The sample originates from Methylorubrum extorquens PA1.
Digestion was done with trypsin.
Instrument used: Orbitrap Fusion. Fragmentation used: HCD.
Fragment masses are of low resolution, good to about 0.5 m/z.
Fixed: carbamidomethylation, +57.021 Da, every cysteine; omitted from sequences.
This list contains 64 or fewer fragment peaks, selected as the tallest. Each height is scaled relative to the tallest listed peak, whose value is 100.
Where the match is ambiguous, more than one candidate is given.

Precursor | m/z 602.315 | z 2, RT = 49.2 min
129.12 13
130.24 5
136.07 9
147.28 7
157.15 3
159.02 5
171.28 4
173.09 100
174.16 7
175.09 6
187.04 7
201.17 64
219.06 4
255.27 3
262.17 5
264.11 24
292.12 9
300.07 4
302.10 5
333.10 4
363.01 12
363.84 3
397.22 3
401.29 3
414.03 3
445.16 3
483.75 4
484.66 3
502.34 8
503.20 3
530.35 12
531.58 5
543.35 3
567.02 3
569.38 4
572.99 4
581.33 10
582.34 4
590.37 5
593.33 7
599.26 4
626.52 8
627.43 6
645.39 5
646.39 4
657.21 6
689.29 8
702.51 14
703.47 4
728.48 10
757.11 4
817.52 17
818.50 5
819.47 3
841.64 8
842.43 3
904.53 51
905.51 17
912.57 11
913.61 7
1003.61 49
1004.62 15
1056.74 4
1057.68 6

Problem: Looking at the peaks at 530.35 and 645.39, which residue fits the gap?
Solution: Peak-to-peak difference 115.04; matches aspartate (D), residue mass 115.03.

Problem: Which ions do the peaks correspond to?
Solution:
ion	m/z
y3 +LLR	401.29
y4 +E	530.35
y5 +D	645.39
y6 +G	702.51
y7 +D	817.52
y8 +S	904.53
y9 +V	1003.61
b2 +TV	201.17
b5 +VSD	502.34
y1-H2O	157.15
a2	173.09
b5+i	503.20
y6+i	703.47
y7+i	818.50
y8+i	905.51
y9+i	1004.62

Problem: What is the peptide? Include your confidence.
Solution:
#1 TVVSDGDELLR 0.99

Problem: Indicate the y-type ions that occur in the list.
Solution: y3, y4, y5, y6, y7, y8 and y9.

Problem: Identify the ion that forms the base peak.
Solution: Ion: a2. m/z: 173.09. Corresponds to the first 2 residues (TV), charge 1+, minus CO.

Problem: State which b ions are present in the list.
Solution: b2 and b5.